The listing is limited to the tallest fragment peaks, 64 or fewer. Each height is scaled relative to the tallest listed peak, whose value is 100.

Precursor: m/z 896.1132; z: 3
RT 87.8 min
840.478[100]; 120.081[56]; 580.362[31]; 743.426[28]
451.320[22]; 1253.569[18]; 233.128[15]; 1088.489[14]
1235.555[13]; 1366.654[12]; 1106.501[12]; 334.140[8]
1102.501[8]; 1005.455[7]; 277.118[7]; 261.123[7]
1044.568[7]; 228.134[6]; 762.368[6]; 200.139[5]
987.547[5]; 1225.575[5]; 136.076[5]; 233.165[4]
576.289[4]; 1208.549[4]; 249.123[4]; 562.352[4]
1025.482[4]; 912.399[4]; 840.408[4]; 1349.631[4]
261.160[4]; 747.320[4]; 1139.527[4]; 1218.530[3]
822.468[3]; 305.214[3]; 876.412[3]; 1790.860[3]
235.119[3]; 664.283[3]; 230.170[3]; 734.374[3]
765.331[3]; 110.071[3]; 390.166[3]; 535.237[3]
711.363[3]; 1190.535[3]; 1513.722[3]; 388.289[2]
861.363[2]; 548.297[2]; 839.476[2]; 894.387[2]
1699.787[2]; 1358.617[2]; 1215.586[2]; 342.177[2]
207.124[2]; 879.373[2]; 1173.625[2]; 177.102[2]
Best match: NLNPHWNETFLFEGFPYEK[+304.2071]
Probability correct: 99%
Modified residues: a TMTpro tag on K19
Elemental formula: C122[13C]7H177N27[15N]2O34
Calculated monoisotopic mass: 2685.3188 Da
Mass error: -0.4 ppm
Bonds covered: 16 of 18
From protein: Synaptotagmin-7 (Syt7, Q62747)
Location: 195-213
Observed mass: 2685.318 Da
Marked peaks: imm(H) (110.071), imm(F) (120.081), imm(Y) (136.076), a2 (200.139), internal PH-28 (207.124), b2 (228.134), internal PY-28 (233.128), internal FL-28 (233.165), internal PH (235.119), internal TF (249.123), internal PY (261.123), internal FL (261.160), internal FE (277.118), whole tag (305.214), internal FEG (334.140), b3 (342.177), internal PYE (390.166), y1 (451.320), a5 (548.297), y2-18 (562.352), b5 (576.289), y2 (580.362), internal PHWNE (664.283), a6 (734.374), y3 (743.426), b6 (762.368), internal PHWNET (765.331), y4-18 (822.468), y4 (840.478), b7 (876.412), y5 (987.547), b8 (1005.455), y6 (1044.568), b9-18 (1088.489), b9 (1106.501), a10 (1225.575), b10-18 (1235.555), b10 (1253.569), b11-17 (1349.631), b11 (1366.654), b12 (1513.722), b14 (1699.787)

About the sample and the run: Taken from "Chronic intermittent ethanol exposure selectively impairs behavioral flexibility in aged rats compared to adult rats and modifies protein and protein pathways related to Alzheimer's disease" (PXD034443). The origin of the sample is Rattus norvegicus. The proteins underwent trypsin digestion. The instrument in this experiment was Q Exactive HF.